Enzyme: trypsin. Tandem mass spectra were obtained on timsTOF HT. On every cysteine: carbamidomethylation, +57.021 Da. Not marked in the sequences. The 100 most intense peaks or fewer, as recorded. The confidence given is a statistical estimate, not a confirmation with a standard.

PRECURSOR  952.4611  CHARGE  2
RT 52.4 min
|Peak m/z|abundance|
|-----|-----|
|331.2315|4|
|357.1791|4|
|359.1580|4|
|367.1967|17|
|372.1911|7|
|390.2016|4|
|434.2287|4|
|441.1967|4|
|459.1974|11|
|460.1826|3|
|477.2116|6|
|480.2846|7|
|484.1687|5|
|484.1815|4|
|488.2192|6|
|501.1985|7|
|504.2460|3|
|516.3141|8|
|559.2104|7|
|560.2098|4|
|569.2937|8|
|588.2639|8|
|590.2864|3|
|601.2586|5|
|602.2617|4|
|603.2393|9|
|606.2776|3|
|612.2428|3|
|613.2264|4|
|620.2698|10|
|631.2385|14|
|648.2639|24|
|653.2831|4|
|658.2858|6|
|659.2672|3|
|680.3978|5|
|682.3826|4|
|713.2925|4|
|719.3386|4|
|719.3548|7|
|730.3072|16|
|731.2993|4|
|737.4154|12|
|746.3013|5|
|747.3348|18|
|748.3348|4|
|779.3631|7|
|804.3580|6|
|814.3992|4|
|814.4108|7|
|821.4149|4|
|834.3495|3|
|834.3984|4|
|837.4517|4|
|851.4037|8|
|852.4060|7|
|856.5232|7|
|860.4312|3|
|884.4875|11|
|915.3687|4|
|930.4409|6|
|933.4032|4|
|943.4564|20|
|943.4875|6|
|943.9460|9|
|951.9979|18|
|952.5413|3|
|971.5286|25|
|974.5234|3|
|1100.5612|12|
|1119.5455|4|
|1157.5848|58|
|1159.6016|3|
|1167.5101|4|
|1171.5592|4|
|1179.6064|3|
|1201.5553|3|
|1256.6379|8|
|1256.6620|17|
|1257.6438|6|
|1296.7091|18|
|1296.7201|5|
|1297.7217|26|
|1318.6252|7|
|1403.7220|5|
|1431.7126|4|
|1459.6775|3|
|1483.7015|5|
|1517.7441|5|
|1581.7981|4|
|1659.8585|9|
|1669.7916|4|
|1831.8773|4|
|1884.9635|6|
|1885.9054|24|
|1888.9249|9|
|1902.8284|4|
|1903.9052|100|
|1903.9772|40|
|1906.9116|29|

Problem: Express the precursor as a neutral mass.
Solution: 1902.908 Da, i.e. (m/z − 1.00728) × 2.

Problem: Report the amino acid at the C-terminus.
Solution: The residue is lysine (K).

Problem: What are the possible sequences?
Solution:
1. AEGENFVGESFGSIIGYK	very strong, 99%

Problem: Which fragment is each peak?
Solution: prec+ at 1903.9052, y11+ at 1157.5848, y9+ at 971.5286, b6+ at 648.2639, prec-H2O++ at 943.4564, b7+ at 747.3348, y3+ at 367.1967, y12+ at 1256.6620, b7-NH3+ at 730.3072, b6-NH3+ at 631.2385, y10+ at 1100.5612, y7+ at 737.4154, y8+ at 884.4875, a6+ at 620.2698, prec-NH3++ at 943.9460, b5+ at 501.1985, y4+ at 480.2846, b8+ at 804.3580, y14+ at 1517.7441, y6+ at 680.3978, y13+ at 1403.7220, b5-NH3+ at 484.1687, b7+ isotope at 748.3348, b9+ at 933.4032, b11+ at 1167.5101, a7+ at 719.3386, b9-H2O+ at 915.3687

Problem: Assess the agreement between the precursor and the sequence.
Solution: We calculate m/z 952.4573, so the error is +4.0 ppm.

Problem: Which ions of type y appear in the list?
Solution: y3, y4, y6, y7, y8, y9, y10, y11, y12, y13 and y14.